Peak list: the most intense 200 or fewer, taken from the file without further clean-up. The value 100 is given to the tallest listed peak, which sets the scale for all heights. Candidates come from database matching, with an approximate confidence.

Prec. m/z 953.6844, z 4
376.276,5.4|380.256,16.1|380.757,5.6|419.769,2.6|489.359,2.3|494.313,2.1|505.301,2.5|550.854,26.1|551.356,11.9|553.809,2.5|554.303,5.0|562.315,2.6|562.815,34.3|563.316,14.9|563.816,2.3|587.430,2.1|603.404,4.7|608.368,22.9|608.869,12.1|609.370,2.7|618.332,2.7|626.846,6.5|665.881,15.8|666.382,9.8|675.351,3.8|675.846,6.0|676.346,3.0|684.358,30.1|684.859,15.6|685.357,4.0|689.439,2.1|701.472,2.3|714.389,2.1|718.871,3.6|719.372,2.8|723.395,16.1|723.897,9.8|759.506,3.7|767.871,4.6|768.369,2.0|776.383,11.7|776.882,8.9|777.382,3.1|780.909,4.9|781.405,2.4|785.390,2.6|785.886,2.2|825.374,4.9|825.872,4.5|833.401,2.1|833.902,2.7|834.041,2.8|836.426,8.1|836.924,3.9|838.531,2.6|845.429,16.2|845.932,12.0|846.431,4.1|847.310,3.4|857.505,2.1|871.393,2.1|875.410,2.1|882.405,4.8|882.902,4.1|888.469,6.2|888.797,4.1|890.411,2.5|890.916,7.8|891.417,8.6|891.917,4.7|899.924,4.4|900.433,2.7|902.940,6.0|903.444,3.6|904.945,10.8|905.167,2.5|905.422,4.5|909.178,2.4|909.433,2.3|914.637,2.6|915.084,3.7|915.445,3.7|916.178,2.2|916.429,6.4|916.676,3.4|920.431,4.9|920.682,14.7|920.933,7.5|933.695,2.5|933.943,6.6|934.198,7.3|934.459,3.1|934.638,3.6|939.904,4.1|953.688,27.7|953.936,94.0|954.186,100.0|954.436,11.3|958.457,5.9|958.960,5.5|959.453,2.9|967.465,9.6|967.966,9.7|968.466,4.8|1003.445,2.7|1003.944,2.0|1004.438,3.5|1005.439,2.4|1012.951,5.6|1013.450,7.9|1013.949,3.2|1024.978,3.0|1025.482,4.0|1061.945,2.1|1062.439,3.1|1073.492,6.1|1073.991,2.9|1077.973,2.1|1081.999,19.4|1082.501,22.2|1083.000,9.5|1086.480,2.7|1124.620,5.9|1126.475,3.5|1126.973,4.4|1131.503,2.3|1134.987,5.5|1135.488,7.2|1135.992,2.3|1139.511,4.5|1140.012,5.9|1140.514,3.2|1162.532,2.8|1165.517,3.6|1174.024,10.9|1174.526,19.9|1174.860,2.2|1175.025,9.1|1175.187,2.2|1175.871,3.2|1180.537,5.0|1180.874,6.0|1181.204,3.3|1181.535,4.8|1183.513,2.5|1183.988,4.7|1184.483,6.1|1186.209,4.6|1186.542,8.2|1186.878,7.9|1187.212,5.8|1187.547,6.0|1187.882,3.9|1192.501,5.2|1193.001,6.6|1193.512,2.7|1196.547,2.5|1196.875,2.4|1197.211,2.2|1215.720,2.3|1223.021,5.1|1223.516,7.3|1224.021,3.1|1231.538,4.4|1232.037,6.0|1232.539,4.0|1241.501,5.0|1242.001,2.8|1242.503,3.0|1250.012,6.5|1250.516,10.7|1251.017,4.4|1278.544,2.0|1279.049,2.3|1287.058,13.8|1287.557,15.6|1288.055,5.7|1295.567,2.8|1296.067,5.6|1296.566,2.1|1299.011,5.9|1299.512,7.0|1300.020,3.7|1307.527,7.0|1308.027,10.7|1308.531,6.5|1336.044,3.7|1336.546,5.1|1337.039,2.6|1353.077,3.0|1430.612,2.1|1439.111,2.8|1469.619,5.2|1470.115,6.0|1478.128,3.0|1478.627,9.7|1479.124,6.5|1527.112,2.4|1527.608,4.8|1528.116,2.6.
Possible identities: {"[+229.1629]-K[+229.1629]NHGNDQDS[+79.9663]DNDEDEDDDDIIDRNIK[+229.1629]": 0.99}
PTMs: a TMT 6/10/11-plex tag on the N-terminus, a TMT 6/10/11-plex tag on K1, phosphorylation on S9 and a TMT 6/10/11-plex tag on K26; Mass error: +0.6 ppm; Share of listed intensity explained: 78%; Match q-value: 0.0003; Protein: phosphatidate phosphatase (PF3D7_0303200, O77317); Residues: 201-226; Measured neutral mass: 3810.708 Da; Residues whose order the peaks leave open: G4-N5, I21-D22
Peak identities:
ion	m/z
y1	376.276
y4^2+	380.256
y4^2+ isotope	380.757
b3^2+	419.769
y2	489.359
y6^2+	494.313
b5^2+	505.301
y7^2+	550.854
y7^2+ isotope	551.356
b6-H2O^2+	553.809
b6-NH3^2+	554.303
b6^2+	562.815
b6^2+ isotope	563.316
b6^2+ 2nd isotope	563.816
b1	587.430
y3	603.404
y8^2+	608.368
y8^2+ isotope	608.869
y8^2+ 2nd isotope	609.370
b7-NH3^2+	618.332
b7^2+	626.846
y9^2+	665.881
y9^2+ isotope	666.382
b8-H2O^2+	675.351
b8-NH3^2+	675.846
b8-NH3^2+ isotope	676.346
b8^2+	684.358
b8^2+ isotope	684.859
b8^2+ 2nd isotope	685.357
b2	701.472
y10-H2O^2+	714.389
b9-H3PO4^2+	718.871
b9-H3PO4^2+ isotope	719.372
y10^2+	723.395
y10^2+ isotope	723.897
y4	759.506
b10-H3PO4^2+	776.383
b10-H3PO4^2+ isotope	776.882
b10-H3PO4^2+ 2nd isotope	777.382
y11^2+	780.909
y11^2+ isotope	781.405
b10^2+	825.374
b10^2+ isotope	825.872
b11-H3PO4^2+	833.401
b11-H3PO4^2+ isotope	833.902
y12-H2O^2+	836.426
y12-H2O^2+ isotope	836.924
b3	838.531
y12^2+	845.429
y12^2+ isotope	845.932
y12^2+ 2nd isotope	846.431
y5-NH3	857.505
b12-H3PO4^2+	890.916
b12-H3PO4^2+ isotope	891.417
b12-H3PO4^2+ 2nd isotope	891.917
y13^2+	902.940
y13^2+ isotope	903.444
b12^2+	939.904
p^4+	953.688
p^4+ isotope	953.936
p^4+ 2nd isotope	954.186
p^4+ 3rd isotope	954.436
y14-H2O^2+	958.457
y14-H2O^2+ isotope	958.960
y14-H2O^2+ 2nd isotope	959.453
y14^2+	967.465
y14^2+ isotope	967.966
y14^2+ 2nd isotope	968.466
b13^2+	1004.438
b14-H3PO4^2+	1012.951
b14-H3PO4^2+ isotope	1013.450
b14-H3PO4^2+ 2nd isotope	1013.949
y15^2+	1024.978
y15^2+ isotope	1025.482
b14^2+	1061.945
b14^2+ isotope	1062.439
y16-NH3^2+	1073.492
y16-NH3^2+ isotope	1073.991
y16^2+	1081.999
y16^2+ isotope	1082.501
y16^2+ 2nd isotope	1083.000
b6	1124.620
b15^2+	1126.475
b15^2+ isotope	1126.973
b16-H3PO4^2+	1134.987
b16-H3PO4^2+ isotope	1135.488
b16-H3PO4^2+ 2nd isotope	1135.992
y17^2+	1139.511
y17^2+ isotope	1140.012
y17^2+ 2nd isotope	1140.514
y18-H3PO4^2+	1174.024
y18-H3PO4^2+ isotope	1174.526
y18-H3PO4^2+ 2nd isotope	1175.025
b16^2+	1183.988
b16^2+ isotope	1184.483
b17-H3PO4^2+	1192.501
b17-H3PO4^2+ isotope	1193.001
b17-H3PO4^2+ 2nd isotope	1193.512
y8	1215.720
y18^2+	1223.021
y18^2+ isotope	1223.516
y18^2+ 2nd isotope	1224.021
y19-H3PO4^2+	1231.538
y19-H3PO4^2+ isotope	1232.037
y19-H3PO4^2+ 2nd isotope	1232.539
b17^2+	1241.501
b17^2+ isotope	1242.001
b17^2+ 2nd isotope	1242.503
b18-H3PO4^2+	1250.012
b18-H3PO4^2+ isotope	1250.516
b18-H3PO4^2+ 2nd isotope	1251.017
y20-H3PO4^2+	1295.567
y20-H3PO4^2+ isotope	1296.067
y20-H3PO4^2+ 2nd isotope	1296.566
b18^2+	1299.011
b18^2+ isotope	1299.512
b18^2+ 2nd isotope	1300.020
b19-H3PO4^2+	1307.527
b19-H3PO4^2+ isotope	1308.027
b19-H3PO4^2+ 2nd isotope	1308.531
y20-NH3^2+	1336.044
y20-NH3^2+ isotope	1336.546
y20-NH3^2+ 2nd isotope	1337.039
y21-H3PO4^2+	1353.077
b22-H3PO4^2+	1478.128
b22-H3PO4^2+ isotope	1478.627
b22-H3PO4^2+ 2nd isotope	1479.124
b22^2+	1527.112
b22^2+ isotope	1527.608
b22^2+ 2nd isotope	1528.116

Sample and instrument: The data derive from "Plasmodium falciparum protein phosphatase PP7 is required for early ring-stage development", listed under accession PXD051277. Sample origin: Plasmodium falciparum 3D7. Saponin-lysed schizont pellets, urea lysis, LysC/trypsin digestion, TMT10plex labelling and pooling, SMOAC (TiO2 then Fe-NTA) phosphopeptide enrichment, basic reversed-phase fractionation; Orbitrap Eclipse with HCD MS2 or SPS-MS3 acquisition. The sample: strain: 3D7 DiCre PP7-HA:loxP; material: schizonts (saponin-lysed parasite pellet); medium: RPMI 1640 with Albumax II in human erythrocytes; extract: SMOAC phosphopeptide enrichment, basic reversed-phase fractionation; tmt channels: vehicle (DMSO) vs rapamycin-induced PP7 disruption, 5 each; fraction: fraction 4. The peptides result from digestion with trypsin. Instrument: Orbitrap Eclipse (fragmentation by CID).